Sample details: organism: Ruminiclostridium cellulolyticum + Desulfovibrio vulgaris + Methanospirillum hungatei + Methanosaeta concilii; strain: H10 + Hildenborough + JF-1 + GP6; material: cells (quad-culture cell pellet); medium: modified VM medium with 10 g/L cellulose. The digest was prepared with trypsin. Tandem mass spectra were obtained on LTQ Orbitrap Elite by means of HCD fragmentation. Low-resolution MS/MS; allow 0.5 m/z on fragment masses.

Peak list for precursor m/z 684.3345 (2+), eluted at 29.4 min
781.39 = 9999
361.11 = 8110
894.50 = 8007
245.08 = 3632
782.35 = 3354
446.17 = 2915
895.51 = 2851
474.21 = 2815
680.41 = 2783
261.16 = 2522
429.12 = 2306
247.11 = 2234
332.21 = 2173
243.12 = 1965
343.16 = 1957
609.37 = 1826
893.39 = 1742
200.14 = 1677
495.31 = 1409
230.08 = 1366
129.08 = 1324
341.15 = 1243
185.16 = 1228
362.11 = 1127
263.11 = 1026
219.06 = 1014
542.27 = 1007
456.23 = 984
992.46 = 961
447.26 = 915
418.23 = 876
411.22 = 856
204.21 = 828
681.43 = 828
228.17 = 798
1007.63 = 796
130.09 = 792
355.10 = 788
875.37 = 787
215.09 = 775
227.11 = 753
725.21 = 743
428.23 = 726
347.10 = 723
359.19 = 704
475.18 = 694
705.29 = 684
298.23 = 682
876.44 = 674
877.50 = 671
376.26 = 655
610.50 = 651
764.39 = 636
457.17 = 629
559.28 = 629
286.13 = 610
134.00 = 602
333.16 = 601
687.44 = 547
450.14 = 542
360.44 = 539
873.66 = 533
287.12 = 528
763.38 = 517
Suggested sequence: MDNLITANYAGGK (confidence 0.99)
Formula: C58H94N16O20S; Error: -0.5 ppm; Explained intensity: 68%; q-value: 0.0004; From protein: Putative solute-binding component of ABC transporter (Ccel_1987, B8I3J2); Protein positions: 239-251; Residues whose order the peaks leave open: M1-D2, G12-K13
Marked peaks: y1-H2O 129.08, y2 204.21, a2 219.06, b2-NH3 230.08, y3-H2O 243.12, b2 247.11, y3 261.16, y4 332.21, y7 2+ 341.15, b3-H2O 343.16, b3 361.11, b3 isotope 362.11, a4 446.17, b4-H2O 456.23, b4 474.21, b4 isotope 475.18, y5 495.31, a5 559.28, y6 609.37, y6 isotope 610.50, y7 680.41, y7 isotope 681.43, y8-H2O 763.38, y8-NH3 764.39, y8 781.39, y8 isotope 782.35, y9 894.50, y9 isotope 895.51, y10 1007.63